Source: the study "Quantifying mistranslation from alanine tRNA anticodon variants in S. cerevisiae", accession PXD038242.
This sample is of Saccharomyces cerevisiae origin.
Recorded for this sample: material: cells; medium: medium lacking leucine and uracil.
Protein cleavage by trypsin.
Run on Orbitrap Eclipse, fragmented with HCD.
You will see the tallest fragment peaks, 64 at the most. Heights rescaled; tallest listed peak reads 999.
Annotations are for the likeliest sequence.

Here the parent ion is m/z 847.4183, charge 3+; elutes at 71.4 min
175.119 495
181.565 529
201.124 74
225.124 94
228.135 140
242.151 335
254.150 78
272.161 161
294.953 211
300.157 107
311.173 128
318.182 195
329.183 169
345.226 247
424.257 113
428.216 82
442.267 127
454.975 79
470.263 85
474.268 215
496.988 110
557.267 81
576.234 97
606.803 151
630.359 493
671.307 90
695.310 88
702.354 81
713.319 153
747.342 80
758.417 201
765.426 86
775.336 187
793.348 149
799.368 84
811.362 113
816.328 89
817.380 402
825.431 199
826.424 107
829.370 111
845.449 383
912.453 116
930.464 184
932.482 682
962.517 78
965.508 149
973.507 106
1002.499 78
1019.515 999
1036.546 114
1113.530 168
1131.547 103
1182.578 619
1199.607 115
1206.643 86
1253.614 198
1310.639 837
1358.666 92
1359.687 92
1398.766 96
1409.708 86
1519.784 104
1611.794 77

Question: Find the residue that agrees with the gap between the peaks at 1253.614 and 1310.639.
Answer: Measured gap 57.025 versus residue mass 57.021: a match to glycine (G).

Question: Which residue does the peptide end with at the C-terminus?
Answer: It is arginine (R).

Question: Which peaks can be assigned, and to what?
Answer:
ion	m/z
y(1)+	175.119
y(3)+	345.226
y(4)+	474.268
y(6)+	630.359
y(7)+	758.417
y(8)+	845.449
y(9)+	932.482
y(10)+	1019.515
y(11)+	1182.578
y(12)+	1253.614
y(13)+	1310.639
y(14)+	1409.708
b(2)+	242.151
b(3)+	329.183
b(4)+	442.267
b(6)+	702.354
b(7)+	817.380
b(8)+	930.464
b(11)+	1131.547
b(14)+	1358.666
b(2)-NH3+	225.124
b(3)-H2O+	311.173
b(4)-H2O+	424.257
b(7)-H2O+	799.368
b(8)-H2O+	912.453
b(11)-H2O+	1113.530
b(11)-H2O++	557.267
b(12)-H2O++	606.803
int(SL)	201.124
int(IGG)	228.135
int(EGI)	300.157

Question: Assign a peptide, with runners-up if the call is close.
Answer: AK(+42.01)SLMEDIGGSVGAYSSSQGVEGIR
Reliability: good

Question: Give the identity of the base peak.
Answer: The peak at m/z 1019.515 is y(10)+: the last 10 residues (SSSQGVEGIR), charge 1+.

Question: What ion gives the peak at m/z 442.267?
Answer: m/z: 442.267 | Ion: b(4)+ | Description: the first 4 residues (AKSL), charge 1+

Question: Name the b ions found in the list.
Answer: b2, b3, b4, b6, b7, b8, b11 and b14.